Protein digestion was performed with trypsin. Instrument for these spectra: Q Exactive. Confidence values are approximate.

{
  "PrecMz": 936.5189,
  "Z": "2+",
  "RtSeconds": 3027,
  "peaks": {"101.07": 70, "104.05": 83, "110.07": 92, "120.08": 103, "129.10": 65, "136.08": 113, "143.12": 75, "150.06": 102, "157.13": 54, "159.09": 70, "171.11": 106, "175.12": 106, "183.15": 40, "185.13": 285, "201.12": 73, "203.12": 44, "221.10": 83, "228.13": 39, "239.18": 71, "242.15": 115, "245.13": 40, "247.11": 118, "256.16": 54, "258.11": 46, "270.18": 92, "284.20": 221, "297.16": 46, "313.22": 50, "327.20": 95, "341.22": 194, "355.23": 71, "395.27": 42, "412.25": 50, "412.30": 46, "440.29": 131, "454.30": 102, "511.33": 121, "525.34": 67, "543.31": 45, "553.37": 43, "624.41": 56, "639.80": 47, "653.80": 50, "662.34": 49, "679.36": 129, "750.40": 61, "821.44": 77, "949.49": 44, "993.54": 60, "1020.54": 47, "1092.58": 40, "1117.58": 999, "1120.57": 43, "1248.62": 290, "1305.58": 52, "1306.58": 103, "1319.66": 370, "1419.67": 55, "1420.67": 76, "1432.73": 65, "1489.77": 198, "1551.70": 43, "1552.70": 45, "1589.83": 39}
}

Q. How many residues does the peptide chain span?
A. It contains 18 residues.

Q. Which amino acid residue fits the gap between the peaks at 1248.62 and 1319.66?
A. Between the peaks lies a gap of 71.04, matching alanine (A), for which the residue mass is 71.04.

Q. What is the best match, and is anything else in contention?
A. IAVVGIAMPAQAAPYLMR
Posterior probability: 0.99

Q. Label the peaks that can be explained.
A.
* 175.12 = y(1)
* 679.36 = y(5)
* 750.40 = y(6)
* 821.44 = y(7)
* 949.49 = y(8)
* 1020.54 = y(9)
* 1117.58 = y(10)
* 1248.62 = y(11)
* 1319.66 = y(12)
* 1432.73 = y(13)
* 1489.77 = y(14)
* 185.13 = b(2)
* 284.20 = b(3)
* 440.29 = b(5)
* 553.37 = b(6)
* 624.41 = b(7)
* 662.34 = y(5)-NH3
* 157.13 = a(2)
* 143.12 = int. AV-CO
* 171.11 = int. AV
* 242.15 = int. GIA
* 245.13 = int. LM
* 256.16 = int. VVG
* 270.18 = int. AVV
* 297.16 = int. PAQ
* 327.20 = int. AVVG
* 341.22 = int. VGIA
* 101.07 = Imm-Q
* 104.05 = Imm-M
* 136.08 = Imm-Y

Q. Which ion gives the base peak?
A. Ion: y(10). m/z: 1117.58. Corresponds to the last 10 residues (PAQAAPYLMR), charge 1+.

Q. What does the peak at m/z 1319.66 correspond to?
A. m/z: 1319.66 | Ion: y(12) | Description: the last 12 residues (AMPAQAAPYLMR), charge 1+